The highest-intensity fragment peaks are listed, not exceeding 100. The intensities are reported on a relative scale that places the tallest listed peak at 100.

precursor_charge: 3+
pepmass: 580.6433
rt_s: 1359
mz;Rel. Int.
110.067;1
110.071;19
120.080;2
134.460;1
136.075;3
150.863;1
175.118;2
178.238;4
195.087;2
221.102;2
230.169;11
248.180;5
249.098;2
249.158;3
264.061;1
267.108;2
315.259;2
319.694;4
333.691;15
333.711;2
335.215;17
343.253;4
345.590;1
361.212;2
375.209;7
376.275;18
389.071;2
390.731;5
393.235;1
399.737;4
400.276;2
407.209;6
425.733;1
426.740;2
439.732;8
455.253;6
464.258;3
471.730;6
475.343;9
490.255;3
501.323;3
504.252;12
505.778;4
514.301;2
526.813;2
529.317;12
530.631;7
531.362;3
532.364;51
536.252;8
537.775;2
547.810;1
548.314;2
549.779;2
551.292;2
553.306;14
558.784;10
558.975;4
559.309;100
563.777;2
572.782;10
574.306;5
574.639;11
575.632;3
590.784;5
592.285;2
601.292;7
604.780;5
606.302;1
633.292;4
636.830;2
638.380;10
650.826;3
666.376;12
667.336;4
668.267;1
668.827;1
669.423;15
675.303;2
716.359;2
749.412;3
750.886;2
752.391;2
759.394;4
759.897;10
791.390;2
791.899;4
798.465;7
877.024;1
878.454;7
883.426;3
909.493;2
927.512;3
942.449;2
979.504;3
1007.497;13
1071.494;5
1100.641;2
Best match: (tmt)-IGEHM(ox)EEHGVK(tmt)
How sure: 99%
Modifications: a TMT 6/10/11-plex tag on the N-terminus, oxidation on M5 and a TMT 6/10/11-plex tag on K11; Chemical formula: C69[13C]8H124N18[15N]2O23S; Calculated mass: 1738.9078 Da; Error: +0.2 ppm; Share of listed intensity explained: 68%; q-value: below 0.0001; Neutral mass: 1738.908 Da
What each peak is: imm H = 110.071 | int HG = 195.087 | whole tag = 230.169 | int EH-H2O = 249.098 | int EH = 267.108 | a1 = 315.259 | b4^2+ = 333.691 | y4^2+ = 335.215 | b1 = 343.253 | y1 = 376.275 | y5-H2O^2+ = 390.731 | y5^2+ = 399.737 | b2 = 400.276 | b5^2+ = 407.209 | y6-H2O^2+ = 455.253 | y6^2+ = 464.258 | b6^2+ = 471.730 | y2 = 475.343 | a3 = 501.323 | y7-CH4SO^2+ = 505.778 | b3 = 529.317 | y3 = 532.364 | b7^2+ = 536.252 | y7^2+ = 537.775 | precursor-CH4SO^3+ = 559.309 | y8-CH4SO^2+ = 574.306 | precursor-H2O^3+ = 574.639 | b8^2+ = 604.780 | y8^2+ = 606.302 | b9^2+ = 633.292 | a4 = 638.380 | b4 = 666.376 | y4 = 669.423 | b5-CH4SO = 749.412 | y5 = 798.465 | b6-CH4SO = 878.454 | y6-H2O = 909.493 | y6 = 927.512 | b6 = 942.449 | b7-CH4SO = 1007.497 | b7 = 1071.494

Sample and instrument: Source species: Felis catus. Experimental condition: material: kidney cortex. enzyme=trypsin. These spectra were measured on Orbitrap Fusion Lumos.